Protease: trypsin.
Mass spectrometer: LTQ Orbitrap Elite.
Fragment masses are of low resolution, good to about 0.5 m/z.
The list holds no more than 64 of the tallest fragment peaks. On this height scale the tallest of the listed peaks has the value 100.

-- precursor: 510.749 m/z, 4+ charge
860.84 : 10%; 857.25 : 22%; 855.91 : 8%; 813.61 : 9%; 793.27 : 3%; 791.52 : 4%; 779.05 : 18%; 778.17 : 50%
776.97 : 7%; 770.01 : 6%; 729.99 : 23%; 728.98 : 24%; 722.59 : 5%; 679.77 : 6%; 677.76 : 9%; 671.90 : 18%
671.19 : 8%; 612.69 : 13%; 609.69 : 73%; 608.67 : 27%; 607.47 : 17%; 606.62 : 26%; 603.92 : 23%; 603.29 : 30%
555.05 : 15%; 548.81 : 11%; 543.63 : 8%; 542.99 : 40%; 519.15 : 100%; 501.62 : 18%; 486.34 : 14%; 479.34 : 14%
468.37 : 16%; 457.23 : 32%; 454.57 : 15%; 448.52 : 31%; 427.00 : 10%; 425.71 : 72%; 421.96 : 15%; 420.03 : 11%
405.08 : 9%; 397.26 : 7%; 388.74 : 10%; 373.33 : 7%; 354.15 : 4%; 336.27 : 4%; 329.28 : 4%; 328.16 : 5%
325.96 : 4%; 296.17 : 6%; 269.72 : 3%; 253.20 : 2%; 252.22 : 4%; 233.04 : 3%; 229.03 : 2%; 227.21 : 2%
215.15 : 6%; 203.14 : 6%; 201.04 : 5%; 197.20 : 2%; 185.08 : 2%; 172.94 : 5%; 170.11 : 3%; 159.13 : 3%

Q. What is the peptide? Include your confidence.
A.
1. VDISAPDMDVHGPDWHLK(+8.01) [99%]

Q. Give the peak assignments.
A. 405.08 y3, 203.14 y3++, 548.81 y9++, 606.62 y10++, 671.90 y11++, 448.52 y11+++, 778.17 y13++, 519.15 y13+++, 813.61 y14++, 542.99 y14+++, 857.25 y15++, 609.69 y16+++, 215.15 b2, 328.16 b3, 486.34 b5, 397.26 b4-H2O, 159.13 W immonium

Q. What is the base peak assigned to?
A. For m/z 519.15, the assignment is y13+++: the last 13 residues (PDMDVHGPDWHLK), charge 3+.

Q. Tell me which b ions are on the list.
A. b2, b3 and b5.

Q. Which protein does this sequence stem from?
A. AHNAK nucleoprotein (Ahnak, E9Q616), residues 4076 to 4093.

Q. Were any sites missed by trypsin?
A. None were missed.